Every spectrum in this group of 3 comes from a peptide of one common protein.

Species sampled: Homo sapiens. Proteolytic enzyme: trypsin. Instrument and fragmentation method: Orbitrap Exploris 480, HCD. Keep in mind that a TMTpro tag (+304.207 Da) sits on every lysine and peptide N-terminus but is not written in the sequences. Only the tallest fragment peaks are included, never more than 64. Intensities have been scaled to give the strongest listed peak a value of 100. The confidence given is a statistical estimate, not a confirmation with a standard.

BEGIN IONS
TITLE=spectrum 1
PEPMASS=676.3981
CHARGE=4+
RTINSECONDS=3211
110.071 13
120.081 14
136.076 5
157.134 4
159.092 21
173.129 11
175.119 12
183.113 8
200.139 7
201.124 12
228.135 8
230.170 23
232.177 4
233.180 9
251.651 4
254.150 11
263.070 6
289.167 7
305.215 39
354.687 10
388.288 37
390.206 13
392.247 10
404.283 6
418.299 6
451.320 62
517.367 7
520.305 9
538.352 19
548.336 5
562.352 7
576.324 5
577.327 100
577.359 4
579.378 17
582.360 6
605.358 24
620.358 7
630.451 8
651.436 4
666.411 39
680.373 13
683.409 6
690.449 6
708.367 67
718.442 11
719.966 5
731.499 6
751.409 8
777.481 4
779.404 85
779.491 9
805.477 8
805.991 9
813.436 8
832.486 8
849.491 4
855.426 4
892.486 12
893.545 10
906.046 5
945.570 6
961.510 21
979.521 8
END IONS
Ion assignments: y1 (451.32), y2 (579.38), y3 (666.41), y4 (779.49), y5 (893.55), y7++ (719.97), y8++ (777.48), y9++ (805.99), y11++ (906.05), b1 (392.25), b2 (520.31), b3 (577.33), b4 (708.37), b5 (779.40), b6 (892.49), b7 (979.52), y2-NH3 (562.35), b7-H2O (961.51), a4 (680.37), a5 (751.41), int(LS-CO) (173.13), int(LS-H2O) (183.11), int(IN-CO) (200.14), int(LS) (201.12), int(IN) (228.14), int(DK) (548.34), int(GDK) (605.36), int(LGDK) (718.44), cleaved tag (305.22)
Possible identities:
1) SQGMALSLGDKINLSQK (prob. 99%)

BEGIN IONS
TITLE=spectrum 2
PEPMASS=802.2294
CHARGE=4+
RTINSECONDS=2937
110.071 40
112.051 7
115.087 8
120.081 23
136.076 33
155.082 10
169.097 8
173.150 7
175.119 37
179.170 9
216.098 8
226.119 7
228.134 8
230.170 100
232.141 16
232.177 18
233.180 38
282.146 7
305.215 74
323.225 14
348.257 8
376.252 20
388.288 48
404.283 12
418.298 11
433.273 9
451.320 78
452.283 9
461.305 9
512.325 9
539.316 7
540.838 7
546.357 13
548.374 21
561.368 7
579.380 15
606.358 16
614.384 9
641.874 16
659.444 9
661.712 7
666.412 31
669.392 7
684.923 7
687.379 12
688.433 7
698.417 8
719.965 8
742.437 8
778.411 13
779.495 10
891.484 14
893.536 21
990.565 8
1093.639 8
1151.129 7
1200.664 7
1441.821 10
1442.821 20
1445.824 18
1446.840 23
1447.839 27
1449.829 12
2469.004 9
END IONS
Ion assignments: y1 (451.32), y2 (579.38), y3 (666.41), y4 (779.50), y5 (893.54), y7++ (719.97), b1 (376.25), b4++ (512.33), b5++ (540.84), b6++ (606.36), b7++ (641.87), b8++ (698.42), y2-H2O (561.37), a1 (348.26), cleaved tag (305.22)
Possible identities:
1) AKSQGMALSLGDKINLSQK (prob. 99%)

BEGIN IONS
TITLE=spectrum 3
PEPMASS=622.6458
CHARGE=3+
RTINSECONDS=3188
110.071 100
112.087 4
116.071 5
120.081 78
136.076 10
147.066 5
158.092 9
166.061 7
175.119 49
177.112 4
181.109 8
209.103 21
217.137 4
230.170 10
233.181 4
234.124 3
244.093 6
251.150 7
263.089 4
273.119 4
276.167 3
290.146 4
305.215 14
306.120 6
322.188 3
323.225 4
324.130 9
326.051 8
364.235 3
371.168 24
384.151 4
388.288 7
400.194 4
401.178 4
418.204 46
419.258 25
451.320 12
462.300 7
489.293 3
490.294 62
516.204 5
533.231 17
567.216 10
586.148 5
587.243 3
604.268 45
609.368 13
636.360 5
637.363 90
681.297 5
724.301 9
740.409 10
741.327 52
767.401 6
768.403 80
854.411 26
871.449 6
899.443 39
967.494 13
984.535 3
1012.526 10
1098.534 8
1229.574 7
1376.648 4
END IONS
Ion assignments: y1 (175.12), y2 (290.15), y3 (418.20), y4 (533.23), y5 (604.27), y6 (741.33), y6++ (371.17), y7 (854.41), y8 (967.49), y9 (1098.53), y10 (1229.57), y11 (1376.65), b1 (419.26), b2 (490.29), b3 (637.36), b4 (768.40), b5 (899.44), b6 (1012.53), y1-NH3 (158.09), y2-NH3 (273.12), y3-H2O (400.19), y3-NH3 (401.18), y4-NH3 (516.20), y5-NH3 (587.24), y6-NH3 (724.30), a2 (462.30), a3 (609.37), a4 (740.41), a5 (871.45), a6 (984.54), int(HA-CO) (181.11), int(HA) (209.10), int(DQ) (244.09), int(IH) (251.15), int(MM) (263.09), int(IHA) (322.19), int(HAD) (324.13), int(LIH) (364.24), Imm-H (110.07), Imm-R-NH3 (112.09), Imm-F (120.08), cleaved tag (305.22)
Possible identities:
1) NAFMMLIHADQDR (prob. 99%)

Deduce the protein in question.
Coatomer subunit beta (COPB1, P53618).

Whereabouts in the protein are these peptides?
NAFMMLIHADQDR (192-204), AKSQGMALSLGDKINLSQK (931-949), SQGMALSLGDKINLSQK (933-949).

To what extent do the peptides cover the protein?
32 of 953 amino acid residues (3%).